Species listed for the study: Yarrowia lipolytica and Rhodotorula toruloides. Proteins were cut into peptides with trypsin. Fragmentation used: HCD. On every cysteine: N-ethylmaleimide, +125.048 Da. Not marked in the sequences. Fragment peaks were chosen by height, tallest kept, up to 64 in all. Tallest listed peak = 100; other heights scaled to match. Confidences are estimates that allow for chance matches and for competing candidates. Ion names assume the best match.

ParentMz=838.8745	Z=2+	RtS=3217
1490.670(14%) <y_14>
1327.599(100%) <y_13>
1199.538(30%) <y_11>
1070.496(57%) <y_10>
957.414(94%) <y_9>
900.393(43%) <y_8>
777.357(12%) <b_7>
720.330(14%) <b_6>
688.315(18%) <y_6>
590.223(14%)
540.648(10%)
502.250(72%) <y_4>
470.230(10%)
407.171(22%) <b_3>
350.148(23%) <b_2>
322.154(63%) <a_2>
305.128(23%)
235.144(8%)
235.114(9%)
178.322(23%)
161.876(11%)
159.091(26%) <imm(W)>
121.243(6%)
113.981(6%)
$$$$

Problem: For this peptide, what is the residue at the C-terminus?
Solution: Lysine, i.e. K.

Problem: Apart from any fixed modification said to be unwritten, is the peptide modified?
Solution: No, none.

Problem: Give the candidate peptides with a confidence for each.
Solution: WYGAELGPDGEPEEK (confident, 99%)

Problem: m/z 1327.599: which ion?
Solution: m/z 1327.599 = y_13; the last 13 residues (GAELGPDGEPEEK), charge 1+.